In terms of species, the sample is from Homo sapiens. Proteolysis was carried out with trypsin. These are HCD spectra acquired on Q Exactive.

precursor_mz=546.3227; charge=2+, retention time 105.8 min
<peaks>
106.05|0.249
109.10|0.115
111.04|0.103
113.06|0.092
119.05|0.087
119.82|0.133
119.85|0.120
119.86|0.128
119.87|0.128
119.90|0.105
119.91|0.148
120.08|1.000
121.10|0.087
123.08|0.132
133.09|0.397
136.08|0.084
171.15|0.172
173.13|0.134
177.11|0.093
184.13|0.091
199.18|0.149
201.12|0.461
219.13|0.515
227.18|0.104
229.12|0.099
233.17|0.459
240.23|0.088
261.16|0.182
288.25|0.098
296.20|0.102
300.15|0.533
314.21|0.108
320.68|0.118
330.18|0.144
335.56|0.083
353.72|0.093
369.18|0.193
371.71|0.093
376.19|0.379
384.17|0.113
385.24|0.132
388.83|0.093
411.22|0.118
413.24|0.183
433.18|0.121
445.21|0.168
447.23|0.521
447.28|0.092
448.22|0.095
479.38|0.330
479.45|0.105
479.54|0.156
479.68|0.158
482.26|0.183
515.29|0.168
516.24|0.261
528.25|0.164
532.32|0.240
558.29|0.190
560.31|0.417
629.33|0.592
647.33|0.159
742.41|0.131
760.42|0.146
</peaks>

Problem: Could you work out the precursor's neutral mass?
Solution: Taking the proton mass 1.00728 off the m/z and then multiplying by 2 gives 1090.631 Da.

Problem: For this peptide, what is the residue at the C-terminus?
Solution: S, that is, serine.

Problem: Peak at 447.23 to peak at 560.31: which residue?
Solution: The residue matching the gap of 113.08 is leucine or isoleucine (L/I), residue mass 113.08.

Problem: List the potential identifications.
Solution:
* FLDALISLLS, probability 0.99

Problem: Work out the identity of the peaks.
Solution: 106.05 -> y1, 120.08 -> immonium F, 201.12 -> y2-18, 219.13 -> y2, 233.17 -> a2, 261.16 -> b2, 300.15 -> int(LDA), 314.21 -> y3-18, 376.19 -> b3, 385.24 -> int(ALIS), 413.24 -> int(LDAL), 447.23 -> b4, 532.32 -> a5, 560.31 -> b5, 742.41 -> b7-18, 760.42 -> b7